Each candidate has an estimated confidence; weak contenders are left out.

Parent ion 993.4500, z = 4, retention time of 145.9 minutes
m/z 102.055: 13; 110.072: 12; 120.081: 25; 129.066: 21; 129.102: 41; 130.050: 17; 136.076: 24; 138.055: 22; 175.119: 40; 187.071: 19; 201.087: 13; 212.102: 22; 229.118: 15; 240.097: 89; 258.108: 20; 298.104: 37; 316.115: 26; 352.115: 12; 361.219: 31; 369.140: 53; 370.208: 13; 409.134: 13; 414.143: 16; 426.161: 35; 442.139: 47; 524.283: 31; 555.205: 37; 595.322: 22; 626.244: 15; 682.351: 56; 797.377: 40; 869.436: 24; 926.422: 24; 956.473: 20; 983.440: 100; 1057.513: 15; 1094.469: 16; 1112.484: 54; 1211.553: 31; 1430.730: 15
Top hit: QQEGEASSQDMTAQVTSPSGKVEAAEIVEGEDSAYSVR, highly likely
Calculated monoisotopic mass: 3969.8022 Da
Precursor mass error: -7.9 ppm
Cleavages seen: 10 of 37
Protein match: Filamin-C (FLNC, Q14315)
Residues: 2240-2277
Organism: Homo sapiens
Observed mass: 3969.771 Da
Fragment ions:
175.119 → y1 +R
361.219 → y3 +SV
524.283 → y4 +Y
595.322 → y5 +A
682.351 → y6 +S
797.377 → y7 +D
926.422 → y8 +E
983.440 → y9 +G
1112.484 → y10 +E
1211.553 → y11 +V
1094.469 → y10-H2O
240.097 → b2-NH3
369.140 → b3-NH3
426.161 → b4-NH3
555.205 → b5-NH3
626.244 → b6-NH3
187.071 → internal-EG
201.087 → internal-EA
229.118 → internal-VE
258.108 → internal-QE
298.104 → internal-EGE-H2O
316.115 → internal-EGE
370.208 → internal-PSGK
102.055 → imm(E)
136.076 → imm(Y)

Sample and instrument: The sample was taken from Homo sapiens. Proteins were digested with trypsin. Ions fragmented via HCD.